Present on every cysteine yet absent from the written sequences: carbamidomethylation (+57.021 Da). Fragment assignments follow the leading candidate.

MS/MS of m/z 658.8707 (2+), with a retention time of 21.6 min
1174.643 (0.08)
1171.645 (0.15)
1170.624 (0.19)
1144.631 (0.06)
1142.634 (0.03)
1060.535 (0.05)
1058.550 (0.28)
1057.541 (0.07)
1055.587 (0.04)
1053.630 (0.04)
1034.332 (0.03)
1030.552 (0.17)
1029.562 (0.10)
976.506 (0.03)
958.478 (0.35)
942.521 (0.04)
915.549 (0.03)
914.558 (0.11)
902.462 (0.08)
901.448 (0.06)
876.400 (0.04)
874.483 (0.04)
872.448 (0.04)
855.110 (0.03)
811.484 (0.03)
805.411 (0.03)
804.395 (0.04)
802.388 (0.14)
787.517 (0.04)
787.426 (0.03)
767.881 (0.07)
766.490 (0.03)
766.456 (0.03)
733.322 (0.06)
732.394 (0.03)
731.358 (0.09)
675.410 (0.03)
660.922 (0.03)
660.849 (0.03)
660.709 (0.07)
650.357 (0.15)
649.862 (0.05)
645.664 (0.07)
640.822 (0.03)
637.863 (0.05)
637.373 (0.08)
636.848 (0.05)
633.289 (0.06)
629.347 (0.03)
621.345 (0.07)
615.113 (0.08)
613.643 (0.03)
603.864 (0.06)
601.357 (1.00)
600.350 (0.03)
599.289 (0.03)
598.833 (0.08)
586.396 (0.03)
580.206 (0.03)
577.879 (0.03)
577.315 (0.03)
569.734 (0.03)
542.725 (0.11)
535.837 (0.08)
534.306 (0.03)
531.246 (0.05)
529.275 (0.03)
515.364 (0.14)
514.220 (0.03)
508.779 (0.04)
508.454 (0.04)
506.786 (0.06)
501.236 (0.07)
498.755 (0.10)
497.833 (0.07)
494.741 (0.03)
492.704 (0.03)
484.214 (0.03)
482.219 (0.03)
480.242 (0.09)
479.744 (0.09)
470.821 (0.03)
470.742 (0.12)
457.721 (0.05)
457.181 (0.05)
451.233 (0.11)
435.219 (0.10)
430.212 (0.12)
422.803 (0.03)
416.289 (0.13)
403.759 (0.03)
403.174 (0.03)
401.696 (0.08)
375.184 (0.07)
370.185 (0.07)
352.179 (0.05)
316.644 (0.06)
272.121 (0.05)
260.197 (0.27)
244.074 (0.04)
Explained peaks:
- 260.197: y2 +IK
- 416.289: y4 +GV
- 515.364: y5 +V
- 586.396: y6 +A
- 914.558: y9 +QTV
- 535.837: y10^2 +R
- 601.357: y11^2 +M
- 403.174: b3 +DMR
- 731.358: b6 +QTV
- 802.388: b7 +A
- 401.696: b7^2
- 901.448: b8 +V
- 451.233: b8^2
- 958.478: b9 +G
- 479.744: b9^2
- 1057.541: b10 +V
- 529.275: b10^2
- 1170.624: b11 +I
- 1053.630: y10-17
- 470.742: b9-18^2
- 577.315: b11-17^2
- 375.184: a3
- 1142.634: a11
- 649.862: precursor-18^2
- 650.357: precursor-17^2
- 480.242: b9^2 isotope
Peptide call: DMRQTVAVGVIK [confident, 99%]
Modifications: none
Intensity explained: 47%
Bond coverage: 9 of 11
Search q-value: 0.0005
Residues the ladder does not order: Q4-V6

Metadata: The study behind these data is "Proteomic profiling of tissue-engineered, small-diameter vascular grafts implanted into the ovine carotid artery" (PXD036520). The sample analysed here came from Ovis aries. The sample was digested using trypsin. MS used: timsTOF Pro.